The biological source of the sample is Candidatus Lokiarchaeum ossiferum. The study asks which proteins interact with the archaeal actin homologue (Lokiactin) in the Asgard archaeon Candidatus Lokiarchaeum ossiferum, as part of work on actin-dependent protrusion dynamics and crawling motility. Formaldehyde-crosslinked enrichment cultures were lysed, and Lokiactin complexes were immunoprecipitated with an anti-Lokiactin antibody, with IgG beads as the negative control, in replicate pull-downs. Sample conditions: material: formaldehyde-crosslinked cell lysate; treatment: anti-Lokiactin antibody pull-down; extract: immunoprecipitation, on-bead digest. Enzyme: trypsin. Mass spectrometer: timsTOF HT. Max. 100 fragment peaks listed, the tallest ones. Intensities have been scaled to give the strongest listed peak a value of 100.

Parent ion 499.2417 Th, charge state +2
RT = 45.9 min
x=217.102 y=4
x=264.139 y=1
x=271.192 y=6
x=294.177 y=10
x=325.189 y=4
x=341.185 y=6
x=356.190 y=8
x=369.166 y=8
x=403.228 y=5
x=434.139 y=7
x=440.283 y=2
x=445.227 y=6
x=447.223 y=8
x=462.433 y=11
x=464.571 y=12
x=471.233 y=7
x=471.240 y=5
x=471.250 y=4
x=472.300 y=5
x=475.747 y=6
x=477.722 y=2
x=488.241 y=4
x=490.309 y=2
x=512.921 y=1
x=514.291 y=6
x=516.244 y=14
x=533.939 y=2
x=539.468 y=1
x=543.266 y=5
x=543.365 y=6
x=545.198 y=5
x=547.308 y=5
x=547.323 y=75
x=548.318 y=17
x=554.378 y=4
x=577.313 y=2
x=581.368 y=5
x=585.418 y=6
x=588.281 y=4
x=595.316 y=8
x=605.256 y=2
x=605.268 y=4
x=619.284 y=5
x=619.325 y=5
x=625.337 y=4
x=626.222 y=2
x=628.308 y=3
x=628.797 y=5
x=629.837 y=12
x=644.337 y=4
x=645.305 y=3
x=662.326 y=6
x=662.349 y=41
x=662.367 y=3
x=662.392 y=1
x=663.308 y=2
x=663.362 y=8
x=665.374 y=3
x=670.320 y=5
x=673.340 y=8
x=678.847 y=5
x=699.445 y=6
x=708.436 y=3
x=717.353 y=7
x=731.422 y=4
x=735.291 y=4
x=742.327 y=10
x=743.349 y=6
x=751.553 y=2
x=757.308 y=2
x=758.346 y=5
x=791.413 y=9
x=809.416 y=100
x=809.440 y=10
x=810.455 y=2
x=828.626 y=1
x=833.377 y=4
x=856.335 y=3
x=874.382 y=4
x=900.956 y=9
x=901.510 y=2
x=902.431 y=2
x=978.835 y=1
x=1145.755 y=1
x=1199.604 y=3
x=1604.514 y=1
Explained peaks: {"294.177": "y2", "547.323": "y5", "662.349": "y6", "809.416": "y7", "644.337": "y6-H2O", "791.413": "y7-H2O"}
Shortlist:
1. GMFDGPVFK | 99%
Modified residues: none; Chemical formula: C47H68N10O12S; Precursor mass error: -5.0 ppm; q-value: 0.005